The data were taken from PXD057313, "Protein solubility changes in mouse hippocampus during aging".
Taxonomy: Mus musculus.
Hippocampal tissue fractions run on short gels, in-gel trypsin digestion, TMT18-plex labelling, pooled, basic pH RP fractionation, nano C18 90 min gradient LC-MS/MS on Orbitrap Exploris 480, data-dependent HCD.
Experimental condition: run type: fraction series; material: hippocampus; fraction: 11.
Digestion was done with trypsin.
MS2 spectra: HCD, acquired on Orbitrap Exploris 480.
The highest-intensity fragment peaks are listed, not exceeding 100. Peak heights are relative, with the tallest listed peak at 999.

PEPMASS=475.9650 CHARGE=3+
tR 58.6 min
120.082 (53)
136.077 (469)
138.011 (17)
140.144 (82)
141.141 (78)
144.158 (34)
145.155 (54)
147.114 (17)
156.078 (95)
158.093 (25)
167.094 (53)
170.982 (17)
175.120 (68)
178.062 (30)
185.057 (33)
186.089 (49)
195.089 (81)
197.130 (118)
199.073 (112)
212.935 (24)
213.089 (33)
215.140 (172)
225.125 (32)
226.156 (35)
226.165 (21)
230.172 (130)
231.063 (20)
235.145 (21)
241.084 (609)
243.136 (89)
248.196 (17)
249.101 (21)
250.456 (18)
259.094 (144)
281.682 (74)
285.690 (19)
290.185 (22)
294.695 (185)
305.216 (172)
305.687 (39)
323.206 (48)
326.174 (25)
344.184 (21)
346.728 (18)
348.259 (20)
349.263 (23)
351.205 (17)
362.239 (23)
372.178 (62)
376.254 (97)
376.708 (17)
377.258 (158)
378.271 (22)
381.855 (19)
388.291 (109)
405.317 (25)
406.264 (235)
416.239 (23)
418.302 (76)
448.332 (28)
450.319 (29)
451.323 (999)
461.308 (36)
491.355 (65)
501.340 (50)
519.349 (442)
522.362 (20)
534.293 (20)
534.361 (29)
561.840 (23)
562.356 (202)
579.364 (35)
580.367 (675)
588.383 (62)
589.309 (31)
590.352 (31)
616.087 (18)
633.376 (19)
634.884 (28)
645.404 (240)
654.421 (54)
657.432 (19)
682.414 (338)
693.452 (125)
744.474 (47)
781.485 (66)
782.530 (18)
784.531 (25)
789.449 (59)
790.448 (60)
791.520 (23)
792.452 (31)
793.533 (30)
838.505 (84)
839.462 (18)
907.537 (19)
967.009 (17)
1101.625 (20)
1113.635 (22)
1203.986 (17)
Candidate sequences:
1. (tmtpro)-TIYVGHK(tmtpro) (0.98)
PTMs: a TMTpro tag on the N-terminus and a TMTpro tag on K7; Monoisotopic mass: 1424.8637 Da; Precursor mass error: +6.6 ppm; Intensity explained: 44%; Bonds covered: 6 of 6; Measured neutral mass: 1424.873 Da
Explained peaks:
451.323,y1
226.165,y1++
588.383,y2
294.695,y2++
645.404,y3
323.206,y3++
744.474,y4
907.537,y5
406.264,b1
519.349,b2
682.414,b3
781.485,b4
838.505,b5
501.340,b2-H2O
378.271,a1
491.355,a2
654.421,a3
167.094,int. GH-CO
195.089,int. GH
136.077,Y immonium
305.216,tag ion